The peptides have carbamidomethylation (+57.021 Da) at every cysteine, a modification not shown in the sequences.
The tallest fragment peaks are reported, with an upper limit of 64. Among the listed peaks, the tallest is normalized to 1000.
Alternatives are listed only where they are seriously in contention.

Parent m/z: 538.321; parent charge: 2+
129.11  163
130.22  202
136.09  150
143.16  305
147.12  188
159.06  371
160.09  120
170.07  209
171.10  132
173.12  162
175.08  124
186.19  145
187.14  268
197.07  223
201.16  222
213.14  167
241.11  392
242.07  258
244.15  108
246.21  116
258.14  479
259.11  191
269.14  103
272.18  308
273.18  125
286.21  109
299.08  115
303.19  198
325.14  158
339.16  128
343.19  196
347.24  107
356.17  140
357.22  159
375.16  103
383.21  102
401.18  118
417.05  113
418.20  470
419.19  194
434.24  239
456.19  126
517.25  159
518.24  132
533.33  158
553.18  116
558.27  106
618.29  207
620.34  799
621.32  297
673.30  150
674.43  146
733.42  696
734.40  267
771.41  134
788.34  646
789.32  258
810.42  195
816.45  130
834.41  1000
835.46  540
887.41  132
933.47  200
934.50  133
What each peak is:
y1 +K: 147.12
y2 +V: 246.21
y3 +T: 347.24
y4 +S: 434.24
y5 +V: 533.33
y6 +S: 620.34
y7 +L: 733.42
y8 +T: 834.41
y8++: 418.20
y9 +V: 933.47
b2 +AA: 143.16
b4 +VT: 343.19
b5 +L: 456.19
y1-H2O: 129.11
y8-H2O: 816.45
b4-H2O: 325.14
y6 isotope: 621.32
y7 isotope: 734.40
y8 isotope: 835.46
y9 isotope: 934.50
Shortlist:
#1 AAVTLSVSTVK 99%
Chemical formula: C47H86N12O16 | Theoretical neutral mass: 1074.6285 Da | Intensity explained: 43% | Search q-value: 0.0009

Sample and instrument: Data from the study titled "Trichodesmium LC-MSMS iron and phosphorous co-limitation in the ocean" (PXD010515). The sample was obtained from Trichodesmium erythraeum IMS101. Conditions of this sample: strain: IMS101. The proteins were cleaved with trypsin. Measured on Orbitrap Fusion. Fragments were measured at unit resolution, so match them within 0.5 m/z.